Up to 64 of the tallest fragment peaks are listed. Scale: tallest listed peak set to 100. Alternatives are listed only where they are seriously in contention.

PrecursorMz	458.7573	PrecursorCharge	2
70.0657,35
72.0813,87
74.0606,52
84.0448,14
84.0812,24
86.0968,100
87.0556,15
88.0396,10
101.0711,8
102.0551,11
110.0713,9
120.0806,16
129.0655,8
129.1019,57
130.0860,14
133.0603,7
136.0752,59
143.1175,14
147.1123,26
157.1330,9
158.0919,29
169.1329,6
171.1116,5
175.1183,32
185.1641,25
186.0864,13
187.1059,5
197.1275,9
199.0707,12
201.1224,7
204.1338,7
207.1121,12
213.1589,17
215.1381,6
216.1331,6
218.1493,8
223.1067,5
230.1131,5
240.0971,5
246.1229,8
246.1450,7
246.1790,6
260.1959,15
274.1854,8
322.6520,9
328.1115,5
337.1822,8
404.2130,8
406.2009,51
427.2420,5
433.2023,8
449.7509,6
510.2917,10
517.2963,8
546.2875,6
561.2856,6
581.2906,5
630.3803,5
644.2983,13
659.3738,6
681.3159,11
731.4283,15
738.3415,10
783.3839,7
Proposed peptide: [Carbamidomethyl]-GATLIGEAK
How sure: favoured, 70%
Next best: anything else - outside chance, 30%
Observed mass: 915.500 Da
Interpreted peaks:
| m/z | ion |
|---|---|
| 74.0606 | imm(T) |
| 84.0448 | imm(E-18) |
| 84.0812 | imm(K-17) |
| 86.0968 | imm(L/I) |
| 87.0556 | a1 |
| 102.0551 | imm(E) |
| 129.1019 | y1-18 |
| 130.0860 | y1-17 |
| 147.1123 | y1 |
| 158.0919 | a2 |
| 186.0864 | b2 |
| 201.1224 | y2-17 |
| 218.1493 | y2 |
| 404.2130 | y4 |
| 449.7509 | parent-18^2 |
| 517.2963 | y5 |
| 630.3803 | y6 |
| 731.4283 | y7 |

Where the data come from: Sample conditions: organism: Synechococcus; treatment: cyanophage infection. The enzyme used for digestion was trypsin. The fragmentation method was HCD, and the measurements were made on Q Exactive.